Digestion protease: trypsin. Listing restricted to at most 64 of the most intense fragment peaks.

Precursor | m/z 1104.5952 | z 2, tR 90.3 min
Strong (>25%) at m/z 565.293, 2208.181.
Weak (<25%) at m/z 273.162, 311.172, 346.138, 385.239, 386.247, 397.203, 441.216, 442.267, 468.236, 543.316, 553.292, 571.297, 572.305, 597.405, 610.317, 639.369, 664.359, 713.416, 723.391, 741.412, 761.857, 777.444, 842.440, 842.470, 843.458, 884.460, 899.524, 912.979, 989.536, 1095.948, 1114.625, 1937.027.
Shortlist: {"GTIIGEGITFDDVLLVPAYSK": "99%"}
Calculated mass: 2207.1726 Da
Precursor mass error: +1.5 ppm
Bonds covered: 12 of 20
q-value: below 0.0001
Neutral mass: 2207.176 Da
Assigned peaks: {"565.29": "y5", "741.41": "b8", "664.36": "y6", "1937.03": "y18", "842.47": "b9", "777.44": "y7", "397.20": "y3", "723.39": "b8-H2O", "385.24": "b4", "610.32": "b7-H2O", "571.30": "b6", "713.42": "a8", "989.54": "b10", "553.29": "b6-H2O", "442.27": "b5", "468.24": "y4"}